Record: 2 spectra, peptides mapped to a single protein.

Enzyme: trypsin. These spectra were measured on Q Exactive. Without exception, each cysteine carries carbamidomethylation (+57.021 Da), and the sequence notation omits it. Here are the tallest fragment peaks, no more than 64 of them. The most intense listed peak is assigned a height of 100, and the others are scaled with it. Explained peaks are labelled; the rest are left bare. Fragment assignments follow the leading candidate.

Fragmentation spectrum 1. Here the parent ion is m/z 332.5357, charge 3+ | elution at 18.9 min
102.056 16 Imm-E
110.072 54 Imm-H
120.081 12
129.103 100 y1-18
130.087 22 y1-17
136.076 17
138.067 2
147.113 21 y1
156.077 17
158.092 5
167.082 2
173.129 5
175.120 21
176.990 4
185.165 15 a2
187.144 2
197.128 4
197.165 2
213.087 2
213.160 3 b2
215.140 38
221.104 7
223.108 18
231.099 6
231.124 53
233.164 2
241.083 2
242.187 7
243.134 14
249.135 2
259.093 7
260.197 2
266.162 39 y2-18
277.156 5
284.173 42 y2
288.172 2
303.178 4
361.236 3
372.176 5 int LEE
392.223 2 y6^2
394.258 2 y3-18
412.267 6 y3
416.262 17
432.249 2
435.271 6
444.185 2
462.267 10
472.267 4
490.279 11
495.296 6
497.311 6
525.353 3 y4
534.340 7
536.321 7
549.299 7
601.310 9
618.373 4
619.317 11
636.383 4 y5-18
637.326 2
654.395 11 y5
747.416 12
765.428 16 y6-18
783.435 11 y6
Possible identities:
* VLEELKHK [99%]

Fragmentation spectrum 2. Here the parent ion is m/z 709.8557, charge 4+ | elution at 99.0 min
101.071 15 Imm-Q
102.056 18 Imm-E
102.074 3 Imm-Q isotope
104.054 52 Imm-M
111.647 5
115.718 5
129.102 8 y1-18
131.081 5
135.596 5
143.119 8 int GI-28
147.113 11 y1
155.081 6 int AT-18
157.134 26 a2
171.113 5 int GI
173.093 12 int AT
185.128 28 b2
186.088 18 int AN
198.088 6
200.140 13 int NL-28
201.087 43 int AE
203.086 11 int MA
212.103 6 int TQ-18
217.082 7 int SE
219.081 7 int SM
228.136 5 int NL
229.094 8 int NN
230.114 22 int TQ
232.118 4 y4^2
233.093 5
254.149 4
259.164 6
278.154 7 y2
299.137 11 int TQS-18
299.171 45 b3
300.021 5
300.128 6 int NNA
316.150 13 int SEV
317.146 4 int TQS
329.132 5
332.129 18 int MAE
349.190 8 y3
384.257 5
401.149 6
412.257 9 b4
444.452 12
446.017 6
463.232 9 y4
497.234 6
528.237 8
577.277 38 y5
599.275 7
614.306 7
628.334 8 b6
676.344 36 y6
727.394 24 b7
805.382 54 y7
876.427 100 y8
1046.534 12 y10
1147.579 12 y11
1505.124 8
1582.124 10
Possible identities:
* LANLSEVITQSMAEMATGIAEVNNAMK [99%]

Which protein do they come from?
Methyl-accepting transducer domain-containing protein (HMPREF9195_01972, A0AA87NPC6, Treponema medium).

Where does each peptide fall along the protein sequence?
VLEELKHK (552-559), LANLSEVITQSMAEMATGIAEVNNAMK (640-666).

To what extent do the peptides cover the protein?
The protein has 691 residues and they cover 35 of them (5%).